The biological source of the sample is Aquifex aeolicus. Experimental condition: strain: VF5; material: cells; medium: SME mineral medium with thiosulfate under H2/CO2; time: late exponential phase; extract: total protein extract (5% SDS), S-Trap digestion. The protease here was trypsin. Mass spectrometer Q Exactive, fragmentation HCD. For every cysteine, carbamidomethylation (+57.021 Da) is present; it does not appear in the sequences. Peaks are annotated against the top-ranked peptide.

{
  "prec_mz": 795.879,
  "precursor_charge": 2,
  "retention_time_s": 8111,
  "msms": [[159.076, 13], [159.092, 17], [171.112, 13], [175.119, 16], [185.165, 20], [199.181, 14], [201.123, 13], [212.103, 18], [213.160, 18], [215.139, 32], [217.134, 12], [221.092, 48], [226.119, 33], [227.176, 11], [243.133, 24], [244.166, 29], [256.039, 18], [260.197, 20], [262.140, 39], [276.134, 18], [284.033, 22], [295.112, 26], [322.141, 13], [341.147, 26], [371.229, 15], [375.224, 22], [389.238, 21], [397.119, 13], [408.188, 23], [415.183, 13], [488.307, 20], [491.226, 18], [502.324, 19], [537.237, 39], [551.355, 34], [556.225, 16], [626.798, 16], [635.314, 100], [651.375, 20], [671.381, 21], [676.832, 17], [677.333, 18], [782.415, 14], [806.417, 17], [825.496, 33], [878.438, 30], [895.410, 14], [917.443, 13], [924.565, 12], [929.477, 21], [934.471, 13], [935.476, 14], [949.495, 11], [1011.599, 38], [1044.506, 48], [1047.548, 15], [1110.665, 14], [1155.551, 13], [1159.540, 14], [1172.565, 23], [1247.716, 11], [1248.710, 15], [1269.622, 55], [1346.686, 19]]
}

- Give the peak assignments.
  262.140 (y2); 375.224 (y3); 488.307 (y4); 651.375 (y5); 782.415 (y6); 929.477 (y7); 1044.506 (y8); 1172.565 (y9); 1269.622 (y10); 635.314 (y10^2); 221.092 (b2); 322.141 (b3); 1155.551 (y9-17); 626.798 (y10-17^2); 676.832 (y11-18^2); 677.333 (y11-17^2); 341.147 (int. PQD)

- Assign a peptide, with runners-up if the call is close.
  YGTPQDFMYLIDK
Reliability: firm, 99%
Could also be: none in contention

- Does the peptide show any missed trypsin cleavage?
  Missed sites: 0.

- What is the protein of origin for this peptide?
  1,4-alpha-glucan branching enzyme GlgB (glgB, O66936), residues 218 to 230.

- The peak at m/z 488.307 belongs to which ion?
  At m/z 488.307: y4, corresponding to the last 4 residues (LIDK), charge 1+.